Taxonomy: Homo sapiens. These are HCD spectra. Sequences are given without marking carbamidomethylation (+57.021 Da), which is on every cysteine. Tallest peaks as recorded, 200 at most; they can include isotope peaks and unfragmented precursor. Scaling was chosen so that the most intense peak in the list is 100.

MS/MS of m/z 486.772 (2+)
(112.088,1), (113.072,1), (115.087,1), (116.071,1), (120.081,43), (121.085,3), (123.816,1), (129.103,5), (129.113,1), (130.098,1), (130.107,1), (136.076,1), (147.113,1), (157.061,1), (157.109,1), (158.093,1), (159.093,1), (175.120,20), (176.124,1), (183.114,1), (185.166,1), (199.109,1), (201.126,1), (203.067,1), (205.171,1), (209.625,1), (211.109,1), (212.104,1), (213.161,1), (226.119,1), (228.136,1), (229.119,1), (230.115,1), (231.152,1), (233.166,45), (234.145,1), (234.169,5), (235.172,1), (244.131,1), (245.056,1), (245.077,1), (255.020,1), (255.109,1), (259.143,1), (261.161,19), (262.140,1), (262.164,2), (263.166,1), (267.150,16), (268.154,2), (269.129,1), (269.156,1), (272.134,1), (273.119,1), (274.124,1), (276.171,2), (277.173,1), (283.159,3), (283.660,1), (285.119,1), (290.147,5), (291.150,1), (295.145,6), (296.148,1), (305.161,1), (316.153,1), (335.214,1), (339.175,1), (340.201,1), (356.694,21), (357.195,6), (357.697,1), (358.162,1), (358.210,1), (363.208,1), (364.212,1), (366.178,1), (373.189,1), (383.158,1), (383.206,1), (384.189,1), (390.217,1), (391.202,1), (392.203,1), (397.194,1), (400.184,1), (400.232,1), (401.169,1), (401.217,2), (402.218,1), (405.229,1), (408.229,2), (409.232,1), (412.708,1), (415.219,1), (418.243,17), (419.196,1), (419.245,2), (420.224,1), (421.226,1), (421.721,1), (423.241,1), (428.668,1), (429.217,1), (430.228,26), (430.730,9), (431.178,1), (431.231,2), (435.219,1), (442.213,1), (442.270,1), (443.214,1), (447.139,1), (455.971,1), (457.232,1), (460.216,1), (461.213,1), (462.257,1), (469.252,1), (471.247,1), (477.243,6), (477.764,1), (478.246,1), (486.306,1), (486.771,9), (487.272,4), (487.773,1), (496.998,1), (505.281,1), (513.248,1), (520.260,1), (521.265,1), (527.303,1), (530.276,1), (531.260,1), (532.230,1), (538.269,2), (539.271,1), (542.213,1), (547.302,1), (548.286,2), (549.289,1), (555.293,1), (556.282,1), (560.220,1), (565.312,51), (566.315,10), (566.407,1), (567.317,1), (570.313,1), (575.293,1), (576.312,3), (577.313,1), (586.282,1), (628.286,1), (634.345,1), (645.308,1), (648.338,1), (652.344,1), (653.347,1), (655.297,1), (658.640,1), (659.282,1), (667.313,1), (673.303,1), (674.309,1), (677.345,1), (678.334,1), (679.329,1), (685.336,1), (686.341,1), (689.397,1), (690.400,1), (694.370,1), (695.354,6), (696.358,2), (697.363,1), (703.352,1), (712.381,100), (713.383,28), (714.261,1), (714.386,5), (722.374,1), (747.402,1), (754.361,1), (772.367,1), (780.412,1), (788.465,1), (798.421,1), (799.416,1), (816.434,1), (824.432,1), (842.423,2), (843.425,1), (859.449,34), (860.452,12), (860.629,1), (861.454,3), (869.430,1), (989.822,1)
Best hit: IFFFKDR
Chance of being right: 99%
Neutral mass: 971.529 Da
Order not shown by the fragments: none
Peak assignments:
m/z 112.09: imm R-NH3
m/z 120.08: imm F
m/z 121.09: imm F isotope
m/z 129.11: imm R
m/z 157.11: y1-H2O
m/z 158.09: y1-NH3
m/z 175.12: y1
m/z 176.12: y1 isotope
m/z 233.17: a2
m/z 234.17: a2 isotope
m/z 235.17: a2 2nd isotope
m/z 244.13: int. KD
m/z 261.16: b2
m/z 262.16: b2 isotope
m/z 263.17: b2 2nd isotope
m/z 267.15: int. FF-CO
m/z 268.15: int. FF-CO isotope
m/z 269.16: int. FF-CO 2nd isotope
m/z 272.13: y2-H2O
m/z 273.12: y2-NH3
m/z 274.12: y2-NH3 isotope
m/z 276.17: int. FK
m/z 277.17: int. FK isotope
m/z 283.16: y4^2
m/z 283.66: y4^2 isotope
m/z 290.15: y2
m/z 291.15: y2 isotope
m/z 295.15: int. FF
m/z 296.15: int. FF isotope
m/z 356.69: y5^2
m/z 357.20: y5^2 isotope
m/z 357.70: y5^2 2nd isotope
m/z 390.22: b3-H2O
m/z 391.20: b6-NH3^2
m/z 400.23: y3-H2O
m/z 401.22: y3-NH3
m/z 402.22: y3-NH3 isotope
m/z 408.23: b3
m/z 409.23: b3 isotope
m/z 418.24: y3
m/z 419.25: y3 isotope
m/z 423.24: int. FFK
m/z 430.23: y6^2
m/z 430.73: y6^2 isotope
m/z 431.23: y6^2 2nd isotope
m/z 442.21: int. FFF
m/z 443.21: int. FFF isotope
m/z 477.76: p-H2O^2
m/z 486.77: p^2
m/z 487.27: p^2 isotope
m/z 487.77: p^2 2nd isotope
m/z 538.27: int. FFKD
m/z 539.27: int. FFKD isotope
m/z 547.30: y4-H2O
m/z 548.29: y4-NH3
m/z 549.29: y4-NH3 isotope
m/z 565.31: y4
m/z 566.32: y4 isotope
m/z 567.32: y4 2nd isotope
m/z 570.31: int. FFFK
m/z 694.37: y5-H2O
m/z 695.35: y5-NH3
m/z 696.36: y5-NH3 isotope
m/z 697.36: y5-NH3 2nd isotope
m/z 712.38: y5
m/z 713.38: y5 isotope
m/z 714.39: y5 2nd isotope
m/z 780.41: b6-H2O
m/z 798.42: b6
m/z 842.42: y6-NH3
m/z 843.43: y6-NH3 isotope
m/z 859.45: y6
m/z 860.45: y6 isotope
m/z 861.45: y6 2nd isotope